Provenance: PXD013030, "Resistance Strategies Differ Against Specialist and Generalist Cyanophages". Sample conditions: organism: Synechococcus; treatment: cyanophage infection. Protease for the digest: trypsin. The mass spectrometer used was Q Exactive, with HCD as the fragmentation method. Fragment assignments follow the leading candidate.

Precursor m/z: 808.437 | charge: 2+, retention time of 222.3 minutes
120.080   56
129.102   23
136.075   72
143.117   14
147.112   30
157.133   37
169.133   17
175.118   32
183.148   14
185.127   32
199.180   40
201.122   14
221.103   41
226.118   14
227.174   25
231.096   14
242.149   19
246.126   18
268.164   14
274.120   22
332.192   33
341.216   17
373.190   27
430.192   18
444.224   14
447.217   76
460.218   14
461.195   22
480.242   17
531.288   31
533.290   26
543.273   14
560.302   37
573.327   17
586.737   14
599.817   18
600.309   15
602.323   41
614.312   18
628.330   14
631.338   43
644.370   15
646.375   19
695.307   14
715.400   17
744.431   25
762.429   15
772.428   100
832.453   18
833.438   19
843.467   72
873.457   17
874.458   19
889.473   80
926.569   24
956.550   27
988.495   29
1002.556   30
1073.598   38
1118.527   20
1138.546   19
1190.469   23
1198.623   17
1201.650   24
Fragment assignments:
147.112 → y1
533.290 → y5
646.375 → y6
832.453 → y7
889.473 → y8
1002.556 → y9
1073.598 → y10
1201.650 → y11
185.127 → b2
543.273 → b5
614.312 → b6
129.102 → y1-H2O
268.164 → b3-H2O
157.133 → a2
242.149 → int ALG
430.192 → int TEQA
444.224 → int GWIS
ID: ALTEQALGWISGELK
Posterior probability: 99%
Alternative assignments: none close
Mods: none; Formula: C73H118N18O23; Bond coverage: 9 of 14; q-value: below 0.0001